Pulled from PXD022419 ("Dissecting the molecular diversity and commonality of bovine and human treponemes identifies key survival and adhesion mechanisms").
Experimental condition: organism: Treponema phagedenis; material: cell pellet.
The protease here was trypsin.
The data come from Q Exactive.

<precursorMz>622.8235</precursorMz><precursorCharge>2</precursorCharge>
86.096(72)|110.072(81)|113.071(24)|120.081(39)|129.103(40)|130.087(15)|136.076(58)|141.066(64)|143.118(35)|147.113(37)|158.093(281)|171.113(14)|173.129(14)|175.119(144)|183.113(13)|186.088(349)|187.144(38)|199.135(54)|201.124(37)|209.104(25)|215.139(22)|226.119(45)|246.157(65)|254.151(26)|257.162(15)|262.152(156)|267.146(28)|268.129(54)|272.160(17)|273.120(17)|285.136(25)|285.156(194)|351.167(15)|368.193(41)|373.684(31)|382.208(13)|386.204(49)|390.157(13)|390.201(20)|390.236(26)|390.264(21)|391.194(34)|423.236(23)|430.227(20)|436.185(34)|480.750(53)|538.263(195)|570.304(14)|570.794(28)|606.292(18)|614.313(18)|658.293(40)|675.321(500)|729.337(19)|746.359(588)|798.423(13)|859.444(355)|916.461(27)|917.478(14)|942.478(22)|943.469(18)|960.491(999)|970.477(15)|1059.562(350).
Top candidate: NAVTLAHFESR, probability 0.99
Error: +1.2 ppm; Matched intensity: 88%; Protein: Large ribosomal subunit protein bL9 (rplI, A0A0B7GV99); Location: 40-50; Peptide ends: one end was not made by the enzyme; Stretches of unproven order: N1-A2
Annotated peaks:
immonium L/I: 86.096
immonium H: 110.072
immonium F: 120.081
AV-CO internal: 143.118
a2: 158.093
AV internal: 171.113
VT-CO internal: 173.129
y1: 175.119
VT-H2O internal: 183.113
b2: 186.088
TL-CO internal: 187.144
VT internal: 201.124
AH internal: 209.104
TL internal: 215.139
AVT-H2O internal: 254.151
a3: 257.162
y2: 262.152
b3-H2O: 267.146
b3-NH3: 268.129
AVT internal: 272.160
HF internal: 285.136
b3: 285.156
b4-H2O: 368.193
y6++: 373.684
b4: 386.204
y3: 391.194
TLAH internal: 423.236
y7++: 430.227
y8++: 480.750
y4: 538.263
prec-NH3++: 614.313
y5-NH3: 658.293
y5: 675.321
y6-NH3: 729.337
y6: 746.359
y7: 859.444
y8-H2O: 942.478
y8-NH3: 943.469
y8: 960.491
y9: 1059.562